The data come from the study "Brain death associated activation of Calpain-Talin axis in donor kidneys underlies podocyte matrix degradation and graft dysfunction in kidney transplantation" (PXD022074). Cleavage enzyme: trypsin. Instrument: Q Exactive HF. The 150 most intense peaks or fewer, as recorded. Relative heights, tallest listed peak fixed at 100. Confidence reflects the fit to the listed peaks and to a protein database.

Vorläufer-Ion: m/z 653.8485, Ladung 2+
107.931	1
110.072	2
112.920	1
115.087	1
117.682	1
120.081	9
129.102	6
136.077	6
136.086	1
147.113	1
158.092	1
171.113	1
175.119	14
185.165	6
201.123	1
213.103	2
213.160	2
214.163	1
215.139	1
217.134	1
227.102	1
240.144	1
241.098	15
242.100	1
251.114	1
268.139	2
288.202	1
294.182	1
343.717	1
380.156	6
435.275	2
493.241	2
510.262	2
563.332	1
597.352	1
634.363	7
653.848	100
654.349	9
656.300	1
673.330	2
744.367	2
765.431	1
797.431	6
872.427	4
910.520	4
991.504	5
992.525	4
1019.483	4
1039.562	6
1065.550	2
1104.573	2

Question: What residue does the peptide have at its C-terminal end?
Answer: R, arginine.

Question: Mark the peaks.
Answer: y1 (175.119), y2 (288.202), y3 (435.275), y4 (563.332), y5 (634.363), y6 (797.431), y7 (910.520), y8 (1039.562), b2 (268.139), b4 (510.262), b5 (673.330), b6 (744.367), b7 (872.427), b8 (1019.483), y1-NH3 (158.092), b2-NH3 (251.114), b3-NH3 (380.156), b4-NH3 (493.241), b5-NH3 (656.300), a2 (240.144), a8 (991.504), p^2 (653.848), imm F (120.081), imm Y (136.077), p^2+i (654.349)

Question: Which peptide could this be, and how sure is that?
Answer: (pyro)-QRELYAQFLR
Reliability: 0.99

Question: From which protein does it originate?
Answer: TBC1 domain family member 13 (TBC1D13, Q9NVG8), residues 66 to 75.